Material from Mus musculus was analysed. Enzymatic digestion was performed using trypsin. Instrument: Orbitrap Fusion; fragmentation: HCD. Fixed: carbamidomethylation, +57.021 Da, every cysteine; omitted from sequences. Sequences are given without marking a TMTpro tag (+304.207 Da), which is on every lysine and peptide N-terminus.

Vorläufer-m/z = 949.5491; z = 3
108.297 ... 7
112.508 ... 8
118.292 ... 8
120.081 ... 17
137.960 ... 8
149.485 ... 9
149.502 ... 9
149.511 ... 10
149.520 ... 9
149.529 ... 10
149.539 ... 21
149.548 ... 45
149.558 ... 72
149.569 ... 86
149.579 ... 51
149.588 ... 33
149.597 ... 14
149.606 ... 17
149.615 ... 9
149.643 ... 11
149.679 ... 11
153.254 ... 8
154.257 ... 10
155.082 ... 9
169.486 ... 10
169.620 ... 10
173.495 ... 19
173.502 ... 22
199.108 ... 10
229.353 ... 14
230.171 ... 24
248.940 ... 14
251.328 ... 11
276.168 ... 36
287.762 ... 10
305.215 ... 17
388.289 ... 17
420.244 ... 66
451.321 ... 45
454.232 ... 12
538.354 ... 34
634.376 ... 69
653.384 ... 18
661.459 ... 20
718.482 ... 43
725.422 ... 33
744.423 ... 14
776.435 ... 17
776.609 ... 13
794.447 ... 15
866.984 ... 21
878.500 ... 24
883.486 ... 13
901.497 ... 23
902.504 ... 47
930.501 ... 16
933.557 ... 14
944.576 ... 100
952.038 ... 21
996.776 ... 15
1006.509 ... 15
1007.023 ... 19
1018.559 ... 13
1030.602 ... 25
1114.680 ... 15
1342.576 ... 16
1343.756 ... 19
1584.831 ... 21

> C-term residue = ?
K (lysine).

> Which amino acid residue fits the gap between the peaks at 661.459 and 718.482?
That is a gap of 57.023, so it matches glycine (G) (residue mass 57.021).

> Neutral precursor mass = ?
Subtract 1.00728 from the m/z and multiply the result by 3: 2845.625 Da.

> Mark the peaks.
{"305.215": "cleaved tag", "420.244": "b1", "451.321": "y1", "454.232": "int(PGEAV)", "661.459": "y3", "718.482": "y4", "725.422": "b7 2+", "744.423": "b4", "866.984": "b10 2+", "902.504": "b11 2+", "930.501": "b5", "944.576": "y6", "952.038": "b12 2+", "1030.602": "int(PLNWSK)", "1114.680": "y8"}

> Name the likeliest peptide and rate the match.
DPLNWSKPGEAVPEGPLK
Confidence: 0.99
Runners-up: -

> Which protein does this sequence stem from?
Elongator complex protein 5 (Elp5, Q99L85), residues 72 to 89.

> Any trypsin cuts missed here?
Missed cleavages: none.

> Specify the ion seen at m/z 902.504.
Ion b11 2+ is the peak at m/z 902.504: the first 11 residues (DPLNWSKPGEA), charge 2+.